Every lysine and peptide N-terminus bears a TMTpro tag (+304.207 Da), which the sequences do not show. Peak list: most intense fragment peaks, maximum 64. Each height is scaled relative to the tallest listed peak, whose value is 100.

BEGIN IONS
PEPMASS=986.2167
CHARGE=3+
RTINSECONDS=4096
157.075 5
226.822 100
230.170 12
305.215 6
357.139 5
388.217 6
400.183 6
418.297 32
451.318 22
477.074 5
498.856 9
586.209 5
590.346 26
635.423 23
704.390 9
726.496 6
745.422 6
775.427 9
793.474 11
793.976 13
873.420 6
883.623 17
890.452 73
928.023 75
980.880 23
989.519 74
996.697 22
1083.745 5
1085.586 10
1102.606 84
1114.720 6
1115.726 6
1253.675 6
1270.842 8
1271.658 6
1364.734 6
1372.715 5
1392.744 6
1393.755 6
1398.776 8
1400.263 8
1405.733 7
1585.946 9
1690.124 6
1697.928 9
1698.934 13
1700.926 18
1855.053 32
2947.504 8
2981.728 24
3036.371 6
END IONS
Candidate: LGDNADVIPGDSNDSSVLKK, 99%
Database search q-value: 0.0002 | Observed mass: 2955.628 Da
Peak annotations: y1 at 451.32, y2 at 883.62, y3 at 996.70, y3 2+ at 498.86, y6 2+ at 635.42, y9 at 1585.95, y9 2+ at 793.47, y12 at 1855.05, y12 2+ at 928.02, b1 at 418.30, b3 at 590.35, b4 at 704.39, b5 at 775.43, b6 at 890.45, b7 at 989.52, b8 at 1102.61, b19 2+ at 1253.68, b6-NH3 at 873.42, b8-NH3 at 1085.59, internal-PGDS at 357.14, internal-NADV at 400.18, internal-PGDSND at 586.21, tag ion at 305.22, y9 2+ iso1 at 793.98

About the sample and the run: Proteins were digested with trypsin. Instrument of acquisition: Orbitrap Fusion Lumos.